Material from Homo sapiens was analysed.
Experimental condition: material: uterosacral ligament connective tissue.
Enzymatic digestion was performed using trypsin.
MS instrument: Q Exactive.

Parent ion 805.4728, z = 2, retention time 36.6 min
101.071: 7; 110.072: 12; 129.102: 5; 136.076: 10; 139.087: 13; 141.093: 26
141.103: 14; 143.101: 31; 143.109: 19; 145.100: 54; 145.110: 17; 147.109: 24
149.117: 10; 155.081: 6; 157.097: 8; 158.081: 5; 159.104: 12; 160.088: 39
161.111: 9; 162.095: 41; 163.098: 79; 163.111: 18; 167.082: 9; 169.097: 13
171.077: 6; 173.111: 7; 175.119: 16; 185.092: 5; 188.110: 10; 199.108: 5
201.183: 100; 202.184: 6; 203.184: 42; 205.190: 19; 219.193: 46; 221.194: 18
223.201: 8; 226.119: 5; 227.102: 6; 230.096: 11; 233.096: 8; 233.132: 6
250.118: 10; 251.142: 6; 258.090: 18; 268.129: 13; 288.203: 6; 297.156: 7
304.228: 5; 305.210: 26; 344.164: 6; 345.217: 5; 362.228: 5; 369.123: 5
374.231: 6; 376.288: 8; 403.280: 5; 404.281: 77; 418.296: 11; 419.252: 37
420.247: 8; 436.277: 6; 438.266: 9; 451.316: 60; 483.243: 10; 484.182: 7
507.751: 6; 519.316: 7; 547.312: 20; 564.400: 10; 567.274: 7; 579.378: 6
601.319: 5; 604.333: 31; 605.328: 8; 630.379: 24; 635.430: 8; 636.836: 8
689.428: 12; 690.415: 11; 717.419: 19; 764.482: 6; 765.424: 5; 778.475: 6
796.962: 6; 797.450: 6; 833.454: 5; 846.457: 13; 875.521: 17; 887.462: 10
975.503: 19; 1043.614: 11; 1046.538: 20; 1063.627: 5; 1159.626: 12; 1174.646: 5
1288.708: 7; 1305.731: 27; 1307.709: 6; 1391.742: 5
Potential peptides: {"(+304.21)-NQGIEEALK(+304.21)": "99%"}
Calculated mass: 1608.9296 Da; Share of listed intensity explained: 21%; Bonds covered: 8 of 8; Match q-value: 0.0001; Protein's organism: Homo sapiens; Observed mass: 1608.931 Da
Marked peaks: {"y1": 451.316, "y2": 564.400, "y3": 635.430, "y4": 764.482, "y7": 1063.627, "b1": 419.252, "b2": 547.312, "b3": 604.333, "b4": 717.419, "b5": 846.457, "b6": 975.503, "b7": 1046.538, "b8": 1159.626, "y4-NH3 2+": 374.231, "y8-NH3": 1174.646, "a2": 519.316, "precursor-NH3 2+": 796.962, "immonium Q": 101.071, "whole tag": 305.210}